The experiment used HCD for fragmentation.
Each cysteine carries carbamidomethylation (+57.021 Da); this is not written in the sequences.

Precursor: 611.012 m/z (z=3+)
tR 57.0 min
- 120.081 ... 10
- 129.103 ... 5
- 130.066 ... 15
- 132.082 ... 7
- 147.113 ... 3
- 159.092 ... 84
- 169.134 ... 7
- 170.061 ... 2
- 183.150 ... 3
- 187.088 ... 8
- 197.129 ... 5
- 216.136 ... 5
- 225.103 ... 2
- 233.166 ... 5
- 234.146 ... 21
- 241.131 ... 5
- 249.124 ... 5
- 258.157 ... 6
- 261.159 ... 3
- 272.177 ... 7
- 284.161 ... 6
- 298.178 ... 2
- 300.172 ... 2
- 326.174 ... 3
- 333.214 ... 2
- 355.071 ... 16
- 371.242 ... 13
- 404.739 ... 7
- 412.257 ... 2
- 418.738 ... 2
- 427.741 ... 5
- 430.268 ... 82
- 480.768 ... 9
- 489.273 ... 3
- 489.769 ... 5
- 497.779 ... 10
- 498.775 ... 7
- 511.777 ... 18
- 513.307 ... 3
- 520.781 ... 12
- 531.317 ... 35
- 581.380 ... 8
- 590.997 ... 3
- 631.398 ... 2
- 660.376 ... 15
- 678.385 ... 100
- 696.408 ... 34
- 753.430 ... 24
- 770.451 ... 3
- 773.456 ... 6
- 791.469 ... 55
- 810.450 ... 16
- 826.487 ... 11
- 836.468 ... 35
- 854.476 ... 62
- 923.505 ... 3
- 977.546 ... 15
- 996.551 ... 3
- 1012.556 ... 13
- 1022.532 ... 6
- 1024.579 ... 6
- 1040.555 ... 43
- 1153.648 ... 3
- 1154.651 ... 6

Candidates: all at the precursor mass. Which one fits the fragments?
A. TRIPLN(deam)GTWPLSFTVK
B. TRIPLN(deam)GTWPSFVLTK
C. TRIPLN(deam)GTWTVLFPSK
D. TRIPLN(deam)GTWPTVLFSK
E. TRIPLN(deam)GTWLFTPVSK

(E)
The number of matched b and y ions is 13 for A, 13 for B, 14 for C, 14 for D and 19 for E.

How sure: confident
Fragment annotation:
m/z 678.39: y6
m/z 159.09: immonium W
m/z 430.27: y4
m/z 854.48: b8
m/z 791.47: y7
m/z 1040.56: b9
m/z 836.47: b8-H2O
m/z 531.32: y5
m/z 696.41: b6
m/z 753.43: b7
m/z 234.15: y2
m/z 511.78: b9-H2O++
m/z 977.55: y8
m/z 660.38: y6-H2O
m/z 371.24: b3
m/z 1012.56: a9
m/z 520.78: b9++
m/z 826.49: a8
m/z 120.08: immonium F
m/z 480.77: y8-NH3++
m/z 581.38: b5
m/z 169.13: internal PV-CO
m/z 272.18: internal WL-CO
m/z 773.46: y7-H2O
m/z 284.16: internal PVS
m/z 258.16: b2
m/z 216.14: y2-H2O
m/z 427.74: b8++
m/z 249.12: internal FT
m/z 241.13: b2-NH3
m/z 233.17: internal LF-CO
m/z 197.13: internal PV
m/z 129.10: y1-H2O
m/z 147.11: y1
m/z 1153.65: b10
m/z 513.31: y5-H2O
m/z 261.16: internal LF
m/z 489.27: y8++
m/z 326.17: internal PLN(deam)
m/z 300.17: internal WL
m/z 412.26: y4-H2O
m/z 298.18: internal TPV
m/z 418.74: b8-H2O++
m/z 333.21: y3